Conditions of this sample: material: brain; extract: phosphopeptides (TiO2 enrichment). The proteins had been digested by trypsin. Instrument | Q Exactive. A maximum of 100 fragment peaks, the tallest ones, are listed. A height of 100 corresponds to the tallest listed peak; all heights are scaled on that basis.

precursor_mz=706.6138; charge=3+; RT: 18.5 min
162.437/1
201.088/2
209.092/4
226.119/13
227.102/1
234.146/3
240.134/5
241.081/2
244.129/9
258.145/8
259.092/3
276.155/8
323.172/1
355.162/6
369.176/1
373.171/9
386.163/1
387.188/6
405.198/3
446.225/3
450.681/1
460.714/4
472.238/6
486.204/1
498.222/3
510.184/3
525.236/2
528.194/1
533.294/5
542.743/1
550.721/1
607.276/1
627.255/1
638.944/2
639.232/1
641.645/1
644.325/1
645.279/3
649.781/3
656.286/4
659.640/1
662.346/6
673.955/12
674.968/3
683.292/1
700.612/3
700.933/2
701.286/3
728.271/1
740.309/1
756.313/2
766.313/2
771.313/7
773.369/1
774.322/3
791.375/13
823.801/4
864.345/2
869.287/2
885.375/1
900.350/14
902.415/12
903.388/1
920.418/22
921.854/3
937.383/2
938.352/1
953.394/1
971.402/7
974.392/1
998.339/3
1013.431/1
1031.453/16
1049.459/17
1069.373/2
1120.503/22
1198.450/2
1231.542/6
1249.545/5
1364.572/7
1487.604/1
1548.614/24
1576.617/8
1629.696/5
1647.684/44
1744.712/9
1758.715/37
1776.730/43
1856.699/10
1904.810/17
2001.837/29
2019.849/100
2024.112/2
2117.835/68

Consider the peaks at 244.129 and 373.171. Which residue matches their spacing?
The spacing comes out at 129.042. That corresponds to glutamate (E), residue mass 129.043.

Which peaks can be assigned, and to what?
y2 (276.155) | y3 (405.198) | y4 (533.294) | y6 (791.375) | y7 (920.418) | y7(2+) (460.714) | y8 (1049.459) | y8(2+) (525.236) | y9 (1120.503) | y10 (1249.545) | y11 (1364.572) | y12(2+) (740.309) | y13(2+) (823.801) | b2 (244.129) | b3 (373.171) | b4 (472.238) | b5 (639.232) | b7 (869.287) | b8 (998.339) | b9 (1069.373) | b15(2+) (921.854) | y2-H2O (258.145) | y3-H2O (387.188) | y5-H2O (644.325) | y6-H2O (773.369) | y7-H2O (902.415) | y7-NH3 (903.388) | y8-H2O (1031.453) | y10-H2O (1231.542) | y13-H3PO4 (1548.614) | y14-H3PO4 (1647.684) | y15-H3PO4 (1776.730) | y15-H2O (1856.699) | y16-H3PO4 (1904.810) | b2-H2O (226.119) | b2-NH3 (227.102) | b3-H2O (355.162) | b6-H3PO4 (656.286) | b7-H3PO4 (771.313) | b7-H3PO4(2+) (386.163) | b8-H3PO4 (900.350) | b8-H3PO4(2+) (450.681) | b9-H3PO4 (971.402) | b9-H3PO4(2+) (486.204) | b10-H3PO4(2+) (550.721) | b15-H3PO4 (1744.712) | b16-H3PO4(2+) (937.383) | precursor-H3PO4(3+) (673.955) | precursor-H2O(3+) (700.612) | precursor-NH3(3+) (700.933) | precursor (2117.835) | int(EA) (201.088) | int(EE-H2O) (241.081) | int(EE) (259.092)

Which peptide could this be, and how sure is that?
DKEVS(+79.97)DDEAEEEEKEEK - 0.99

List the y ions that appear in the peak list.
y2, y3, y4, y6, y7, y8, y9, y10, y11, y12 and y13.

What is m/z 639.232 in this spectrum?
m/z 639.232 is assigned as b5, that is, the first 5 residues (DKEVS), charge 1+.